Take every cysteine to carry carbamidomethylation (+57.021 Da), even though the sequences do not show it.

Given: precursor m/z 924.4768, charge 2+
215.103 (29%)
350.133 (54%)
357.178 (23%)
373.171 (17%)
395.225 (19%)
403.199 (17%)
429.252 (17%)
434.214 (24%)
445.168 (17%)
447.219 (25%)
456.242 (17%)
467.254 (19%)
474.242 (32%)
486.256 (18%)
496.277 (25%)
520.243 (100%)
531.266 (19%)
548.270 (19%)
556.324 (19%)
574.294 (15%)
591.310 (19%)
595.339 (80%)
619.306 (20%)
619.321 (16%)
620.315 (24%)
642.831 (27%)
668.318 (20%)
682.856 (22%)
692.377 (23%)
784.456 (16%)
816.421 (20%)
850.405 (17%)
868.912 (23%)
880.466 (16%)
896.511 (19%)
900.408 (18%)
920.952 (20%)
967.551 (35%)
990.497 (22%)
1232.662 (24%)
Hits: {"YAVDAVFDSVSVVTTFK": "very likely, 90%"}
Theoretical neutral mass: 1846.9353 Da
Backbone bonds with an ion: 6 of 16
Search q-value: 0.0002
Protein match: ABC transporter-associated protein SufB (sufB, A0A0H3C9H3)
Observed mass: 1846.939 Da
Peak annotations: 350.133 int FDS; 357.178 int AVDA; 395.225 y3; 496.277 y4; 520.243 b5; 591.310 a6; 595.339 y5; 619.306 b6; 967.551 y9

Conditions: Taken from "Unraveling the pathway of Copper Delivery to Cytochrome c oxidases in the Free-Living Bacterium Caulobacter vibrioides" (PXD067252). Organism of origin: Caulobacter vibrioides NA1000. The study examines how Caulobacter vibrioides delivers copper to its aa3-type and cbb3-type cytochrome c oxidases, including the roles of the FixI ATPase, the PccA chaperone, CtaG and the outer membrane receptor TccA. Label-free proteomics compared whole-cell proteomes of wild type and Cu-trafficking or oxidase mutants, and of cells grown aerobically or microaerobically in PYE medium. Experimental condition: strain: NA1000; material: whole cells. The protease here was trypsin. MS used: timsTOF Pro.